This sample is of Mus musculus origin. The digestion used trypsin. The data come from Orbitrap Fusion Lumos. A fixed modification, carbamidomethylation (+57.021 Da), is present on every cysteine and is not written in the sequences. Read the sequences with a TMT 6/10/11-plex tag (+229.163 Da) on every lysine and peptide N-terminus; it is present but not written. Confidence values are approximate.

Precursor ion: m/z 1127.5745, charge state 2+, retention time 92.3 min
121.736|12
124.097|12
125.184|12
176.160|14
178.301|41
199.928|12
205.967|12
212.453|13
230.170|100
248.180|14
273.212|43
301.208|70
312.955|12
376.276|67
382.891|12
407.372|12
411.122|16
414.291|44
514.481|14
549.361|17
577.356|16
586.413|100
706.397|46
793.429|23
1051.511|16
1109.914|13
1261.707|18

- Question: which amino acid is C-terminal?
  K = lysine.

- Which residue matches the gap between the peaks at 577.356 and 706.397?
  The step is 129.041; glutamate (E) has residue mass 129.043 and matches it.

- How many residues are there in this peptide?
  Its length is 15 residues.

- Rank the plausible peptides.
  ALYESEENCEVDPIK
Posterior probability: 99%

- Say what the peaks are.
  230.170 -> whole tag, 586.413 -> y3, 301.208 -> b1, 376.276 -> y1, 706.397 -> b4, 414.291 -> b2, 273.212 -> a1, 793.429 -> b5, 549.361 -> a3, 1051.511 -> b7, 577.356 -> b3

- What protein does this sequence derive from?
  Ras/Rap GTPase-activating protein SynGAP (Syngap1, F6SEU4), residues 516 to 530.

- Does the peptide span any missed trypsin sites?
  No missed cleavages.